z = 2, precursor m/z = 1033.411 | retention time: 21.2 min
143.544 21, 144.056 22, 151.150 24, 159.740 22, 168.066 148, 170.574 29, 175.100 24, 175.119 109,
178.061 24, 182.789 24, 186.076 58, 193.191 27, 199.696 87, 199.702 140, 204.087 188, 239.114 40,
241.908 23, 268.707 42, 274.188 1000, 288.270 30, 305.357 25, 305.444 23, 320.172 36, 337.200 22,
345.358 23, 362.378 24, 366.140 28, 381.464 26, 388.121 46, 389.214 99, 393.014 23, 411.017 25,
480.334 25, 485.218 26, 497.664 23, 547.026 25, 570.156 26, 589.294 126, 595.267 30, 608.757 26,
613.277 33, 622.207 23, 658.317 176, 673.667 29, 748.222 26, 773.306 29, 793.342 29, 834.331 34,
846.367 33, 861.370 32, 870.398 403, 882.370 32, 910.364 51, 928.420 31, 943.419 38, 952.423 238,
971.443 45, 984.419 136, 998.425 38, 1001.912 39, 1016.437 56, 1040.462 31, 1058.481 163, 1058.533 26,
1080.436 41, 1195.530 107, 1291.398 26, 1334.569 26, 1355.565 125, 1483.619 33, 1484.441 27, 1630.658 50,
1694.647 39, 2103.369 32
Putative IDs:
- VM(+15.99)HTQC(+57.02)HSTPDS(+79.97)AEDVR: high
PTMs: oxidation on M2, carbamidomethylation on C6 and phosphorylation on S12
Molecular formula: C78H125N26O34PS2
Theoretical neutral mass: 2064.8031 Da
Intensity explained: 58%
Bond coverage: 8 of 16
Order not shown by the fragments: V1-T4, S8-S12, A13-E14
Annotation:
m/z 175.119: y1
m/z 239.114: HT internal
m/z 274.188: y2
m/z 320.172: b3-CH4SO
m/z 389.214: y3
m/z 485.218: b4
m/z 589.294: y5
m/z 595.267: b5-H2O
m/z 613.277: b5
m/z 658.317: y6-H3PO4
m/z 773.306: b6
m/z 846.367: b7-CH4SO
m/z 861.370: y15-H3PO4++
m/z 870.398: y8-H3PO4
m/z 882.370: a7
m/z 910.364: b7
m/z 971.443: y9-H3PO4
m/z 984.419: parent-H3PO4++
m/z 1058.481: y10-H3PO4
m/z 1080.436: b9-H2O
m/z 1195.530: y11-H3PO4
m/z 1355.565: y12-H3PO4
m/z 1483.619: y13-H3PO4
m/z 1694.647: b15-H3PO4

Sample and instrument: For digestion, trypsin was used. MS2 spectra: CID, acquired on Q Exactive HF.